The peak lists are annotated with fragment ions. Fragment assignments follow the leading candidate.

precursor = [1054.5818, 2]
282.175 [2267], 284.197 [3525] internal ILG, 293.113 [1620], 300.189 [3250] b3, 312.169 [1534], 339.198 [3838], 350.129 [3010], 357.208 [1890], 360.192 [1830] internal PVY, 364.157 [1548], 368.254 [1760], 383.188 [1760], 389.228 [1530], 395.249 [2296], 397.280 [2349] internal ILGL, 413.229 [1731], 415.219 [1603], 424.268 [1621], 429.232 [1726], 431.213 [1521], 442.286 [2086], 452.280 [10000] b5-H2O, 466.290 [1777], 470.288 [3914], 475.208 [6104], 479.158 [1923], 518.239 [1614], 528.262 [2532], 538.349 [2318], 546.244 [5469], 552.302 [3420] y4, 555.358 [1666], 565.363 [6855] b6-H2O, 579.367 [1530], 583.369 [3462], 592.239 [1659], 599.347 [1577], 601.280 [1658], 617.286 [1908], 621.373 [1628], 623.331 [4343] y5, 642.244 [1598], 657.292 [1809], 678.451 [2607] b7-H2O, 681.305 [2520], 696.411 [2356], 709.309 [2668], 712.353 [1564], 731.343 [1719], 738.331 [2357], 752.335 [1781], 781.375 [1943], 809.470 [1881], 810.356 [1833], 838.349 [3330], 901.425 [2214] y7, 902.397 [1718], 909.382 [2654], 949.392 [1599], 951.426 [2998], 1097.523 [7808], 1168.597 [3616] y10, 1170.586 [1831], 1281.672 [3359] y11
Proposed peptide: SVILGLLMLAPVYDAYELK
Confidence: probable
Modifications: none
Molecular formula: C100H162N20O27S
Calculated mass: 2107.1639 Da
Error: -7.0 ppm
Protein match: Annexin (ANXA4, A0A671WMU2)
Position in protein: 100-118
Species: Sparus aurata
Neutral mass: 2107.149 Da
Order not fixed by the main ion series: S1-I3, L4-M8, A10-V12, Y13-D14, Y16-K19

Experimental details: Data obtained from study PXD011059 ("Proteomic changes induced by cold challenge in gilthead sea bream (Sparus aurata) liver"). The biological source of the sample is Sparus aurata. Sample details: material: liver (pool of three fish); time: t1 (end of 4-week cooling to 11 °C); medium: experimental feed formulation; setting: recirculating aquaculture system tanks; extract: urea/thiourea/CHAPS protein extract, filter-aided tryptic digest. The protease used was trypsin. The peptides were measured on Q-Tof Ultima.